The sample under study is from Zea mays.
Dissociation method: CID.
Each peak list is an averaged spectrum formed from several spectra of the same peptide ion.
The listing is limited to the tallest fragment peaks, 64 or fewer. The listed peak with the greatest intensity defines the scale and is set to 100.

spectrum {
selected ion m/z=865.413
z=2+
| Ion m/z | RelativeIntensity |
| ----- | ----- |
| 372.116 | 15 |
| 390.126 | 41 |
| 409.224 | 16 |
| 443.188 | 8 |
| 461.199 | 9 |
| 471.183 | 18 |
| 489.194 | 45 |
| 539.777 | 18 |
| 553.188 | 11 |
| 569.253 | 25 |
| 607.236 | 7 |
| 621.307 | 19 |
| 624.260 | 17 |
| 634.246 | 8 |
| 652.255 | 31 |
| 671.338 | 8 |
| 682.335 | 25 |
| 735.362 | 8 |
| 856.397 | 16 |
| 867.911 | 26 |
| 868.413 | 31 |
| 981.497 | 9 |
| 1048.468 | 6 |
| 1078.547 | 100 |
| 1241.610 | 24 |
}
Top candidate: EMEVYPLWLC(cam)PHR
Match probability: 99%
Theoretical neutral mass: 1728.8116 Da
Share of listed intensity explained: 89%
Stretches of unproven order: E1-M2, P11-R13
Assignments: 1078.547 is y8, 489.194 is b4, 390.126 is b3, 868.413 is y6, 652.255 is b5, 569.253 is y4, 682.335 is y5, 1241.610 is y9, 621.307 is y9^2, 471.183 is b4-H2O, 539.777 is y8^2, 624.260 is a5, 409.224 is y3, 856.397 is prec-H2O^2, 372.116 is b3-H2O, 461.199 is a4, 981.497 is y7, 735.362 is y11^2, 634.246 is b5-H2O, 1048.468 is b8